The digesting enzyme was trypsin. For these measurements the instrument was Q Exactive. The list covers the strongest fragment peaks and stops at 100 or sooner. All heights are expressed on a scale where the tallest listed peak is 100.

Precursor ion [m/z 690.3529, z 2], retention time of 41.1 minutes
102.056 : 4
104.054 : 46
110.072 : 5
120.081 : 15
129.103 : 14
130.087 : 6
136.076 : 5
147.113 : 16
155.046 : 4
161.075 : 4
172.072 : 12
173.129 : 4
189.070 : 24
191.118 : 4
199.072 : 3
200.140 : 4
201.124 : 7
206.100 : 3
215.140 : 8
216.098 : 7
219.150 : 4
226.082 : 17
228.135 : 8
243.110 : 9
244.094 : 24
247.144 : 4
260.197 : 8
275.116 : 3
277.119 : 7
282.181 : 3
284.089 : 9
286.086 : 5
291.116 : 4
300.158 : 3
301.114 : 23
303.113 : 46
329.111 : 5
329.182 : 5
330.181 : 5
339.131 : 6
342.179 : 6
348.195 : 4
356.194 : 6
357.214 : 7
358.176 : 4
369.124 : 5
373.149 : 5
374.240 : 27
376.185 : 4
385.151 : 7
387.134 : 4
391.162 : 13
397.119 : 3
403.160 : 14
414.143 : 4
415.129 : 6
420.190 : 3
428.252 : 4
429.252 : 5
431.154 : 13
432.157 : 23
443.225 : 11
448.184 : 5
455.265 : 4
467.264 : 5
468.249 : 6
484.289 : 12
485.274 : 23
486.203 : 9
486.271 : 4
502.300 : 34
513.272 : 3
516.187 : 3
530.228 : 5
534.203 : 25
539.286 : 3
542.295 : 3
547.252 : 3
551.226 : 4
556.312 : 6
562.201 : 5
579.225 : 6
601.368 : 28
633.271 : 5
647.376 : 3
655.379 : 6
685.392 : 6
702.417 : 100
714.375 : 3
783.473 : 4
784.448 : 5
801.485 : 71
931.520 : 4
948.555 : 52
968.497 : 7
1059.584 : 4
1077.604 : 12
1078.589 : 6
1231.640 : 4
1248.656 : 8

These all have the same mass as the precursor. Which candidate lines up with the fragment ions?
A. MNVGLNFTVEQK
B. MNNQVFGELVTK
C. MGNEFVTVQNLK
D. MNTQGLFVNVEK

Answer: C
Tally of matched b and y ions: 2 for A, 2 for B, 14 for C and 2 for D.

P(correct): 0.99
Fragment ions: 147.113 is y1, 260.197 is y2, 374.240 is y3, 502.300 is y4, 601.368 is y5, 702.417 is y6, 801.485 is y7, 948.555 is y8, 1077.604 is y9, 1248.656 is y11, 189.070 is b2, 303.113 is b3, 432.157 is b4, 579.225 is b5, 129.103 is y1-H2O, 130.087 is y1-NH3, 357.214 is y3-NH3, 484.289 is y4-H2O, 485.274 is y4-NH3, 685.392 is y6-NH3, 783.473 is y7-H2O, 931.520 is y8-NH3, 1059.584 is y9-H2O, 1231.640 is y11-NH3, 286.086 is b3-NH3, 414.143 is b4-H2O, 415.129 is b4-NH3, 562.201 is b5-NH3, 161.075 is a2, 275.116 is a3, 551.226 is a5, 172.072 is internal-GN, 173.129 is internal-VT-CO, 200.140 is internal-VQ-CO, 201.124 is internal-VT, 216.098 is internal-NE-CO, 219.150 is internal-FV-CO, 226.082 is internal-NE-H2O, 228.135 is internal-VQ, 243.110 is internal-QN, 244.094 is internal-NE, 247.144 is internal-FV, 277.119 is internal-EF, 301.114 is internal-GNE, 329.182 is internal-TVQ, 330.181 is internal-FVT-H2O, 342.179 is internal-VQN, 348.195 is internal-FVT, 356.194 is internal-QNL, 358.176 is internal-EFV-H2O, 373.149 is internal-NEF-H2O, 376.185 is internal-EFV, 391.162 is internal-NEF, 428.252 is internal-VTVQ, 443.225 is internal-TVQN, 448.184 is internal-GNEF, 455.265 is internal-VQNL, 102.056 is Imm-E, 104.054 is Imm-M, 120.081 is Imm-F